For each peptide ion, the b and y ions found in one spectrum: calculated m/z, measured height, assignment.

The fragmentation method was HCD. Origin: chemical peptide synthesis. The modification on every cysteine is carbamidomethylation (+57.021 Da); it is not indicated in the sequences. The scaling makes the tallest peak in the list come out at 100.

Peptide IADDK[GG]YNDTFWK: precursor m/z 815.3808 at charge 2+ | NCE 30
147.113 35 y1
185.128 30 b2
300.155 14 b3
333.192 61 y2
415.182 10 b4
480.261 25 y3
581.308 33 y4
608.293 21 y8^2
657.320 17 b5
665.807 14 y9^2
696.335 21 y5
723.320 24 y10^2
758.839 53 y11^2
810.378 65 y6
820.384 11 b6
934.427 4 b7
973.441 100 y7
1049.453 5 b8
1150.501 5 b9
1215.579 19 y8
1297.570 6 b10
1330.606 11 y9
1445.633 22 y10
1483.649 2 b11
1516.670 8 y11

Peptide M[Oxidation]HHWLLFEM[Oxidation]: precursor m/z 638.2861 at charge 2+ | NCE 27
166.053 100 y1
285.102 7 b2
295.096 37 y2
361.166 6 b5^2
417.708 16 b6^2
422.160 16 b3
442.164 39 y3
491.242 22 b7^2
555.248 15 y4
555.763 31 b8^2
608.240 21 b4
668.332 3 y5
721.324 49 b5
834.408 83 b6
854.412 3 y6
981.476 52 b7
991.471 4 y7
1110.519 44 b8

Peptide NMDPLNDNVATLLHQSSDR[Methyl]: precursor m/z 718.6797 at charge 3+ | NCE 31
189.135 20 y1
246.091 37 b2
361.118 14 b3
478.226 4 y4
571.302 5 y10^2
606.284 18 y5
677.857 12 y12^2
735.371 14 y13^2
743.343 26 y6
792.392 47 y14^2
848.934 16 y15^2
856.427 15 y7
897.461 100 y16^2
954.974 27 y17^2
969.511 5 y8
1070.559 13 y9
1141.596 33 y10
1354.707 5 y12

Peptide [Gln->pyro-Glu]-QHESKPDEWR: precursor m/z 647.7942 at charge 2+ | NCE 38
175.119 15 y1
249.098 100 b2
361.198 33 y2
378.141 40 b3
465.173 15 b4
490.241 27 y3
593.268 3 b5
605.268 4 y4
702.321 74 y5
805.348 1 b7
830.416 11 y6
917.448 23 y7
934.390 1 b8
1046.490 11 y8

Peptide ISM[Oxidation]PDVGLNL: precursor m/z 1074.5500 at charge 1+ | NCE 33
246.145 9 y2
348.159 25 b3
515.319 9 y5
560.238 20 b5
659.307 15 b6
716.328 30 b7
727.398 100 y7
829.412 11 b8

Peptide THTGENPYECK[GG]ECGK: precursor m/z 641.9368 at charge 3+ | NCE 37
147.113 4 y1
204.134 11 y2
239.114 45 b2
320.638 4 b6^2
340.162 11 b3
364.165 26 y3
369.164 3 b7^2
397.183 3 b4
448.192 2 y6^2
493.208 19 y4
526.226 14 b5
640.269 100 b6
642.771 7 y9^2
735.345 13 y5
737.321 3 b7
895.376 23 y6
900.385 3 b8
1024.419 28 y7
1029.427 2 b9
1187.482 7 y8
1284.535 5 y9

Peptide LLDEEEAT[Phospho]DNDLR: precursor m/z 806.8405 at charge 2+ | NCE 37
175.119 28 y1
227.175 31 b2
288.203 100 y2
342.202 32 b3
517.273 48 y4
632.300 20 y5

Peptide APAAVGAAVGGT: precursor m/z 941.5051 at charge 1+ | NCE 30
169.097 11 b2
240.134 41 b3
311.171 49 b4
333.177 8 y4
404.214 4 y5
410.240 48 b5
467.261 50 b6
475.251 2 y6
532.273 6 y7
538.298 94 b7
609.336 100 b8
631.341 8 y8
702.378 4 y9
708.404 42 b9
765.425 9 b10
822.447 6 b11
870.468 3 y11

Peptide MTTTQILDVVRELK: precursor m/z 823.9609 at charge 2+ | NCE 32
147.113 20 y1
233.095 17 b2
260.197 15 y2
334.143 7 b3
545.341 18 y4
563.249 18 b5
606.869 3 y10^2
644.409 20 y5
657.393 18 y11^2
676.333 13 b6
694.366 6 b12^2
707.917 30 y12^2
743.477 34 y6
758.441 15 y13^2
789.417 2 b7
858.504 50 y7
971.588 100 y8
1084.672 57 y9
1212.731 30 y10
1258.682 3 b11
1313.779 15 y11
1387.725 8 b12
1414.826 10 y12
1500.809 7 b13

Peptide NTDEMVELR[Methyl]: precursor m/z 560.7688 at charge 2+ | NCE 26
189.135 9 y1
216.098 44 b2
302.219 17 y2
331.125 5 b3
431.261 33 y3
460.167 12 b4
503.747 4 y8^2
530.330 45 y4
591.208 4 b5
661.370 50 y5
690.276 1 b6
790.413 41 y6
905.440 100 y7
1006.487 3 y8

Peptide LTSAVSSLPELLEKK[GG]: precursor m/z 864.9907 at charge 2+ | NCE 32
215.139 9 b2
261.156 9 y1
373.208 11 b4
389.251 28 y2
472.277 7 b5
485.782 3 y7^2
518.293 17 y3
631.377 13 y4
744.461 10 y5
873.504 3 y6
970.557 100 y7
1083.641 13 y8
1170.673 17 y9
1257.705 44 y10
1356.773 12 y11
1514.842 5 y13

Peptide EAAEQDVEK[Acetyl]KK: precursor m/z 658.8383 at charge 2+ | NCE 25
147.113 17 y1
201.087 30 b2
272.124 14 b3
275.208 17 y2
401.167 14 b4
445.313 24 y3
458.759 11 y7^2
523.280 27 y8^2
529.225 8 b5
558.798 100 y9^2
574.356 22 y4
594.317 34 y10^2
644.252 16 b6
673.424 32 y5
743.321 5 b7
788.451 48 y6
872.363 8 b8
916.510 49 y7
1042.469 7 b9
1045.552 25 y8
1116.589 20 y9
1170.564 9 b10

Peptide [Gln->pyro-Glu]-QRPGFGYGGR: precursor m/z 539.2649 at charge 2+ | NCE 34
175.119 14 y1
232.140 2 y2
268.140 95 b2
289.162 9 y3
405.698 58 y8^2
422.215 1 b4
452.225 6 y4
509.247 34 y5
569.283 5 b5
626.305 10 b6
656.315 14 y6
713.337 19 y7
789.368 10 b7
810.389 100 y8
846.389 8 b8
903.411 10 b9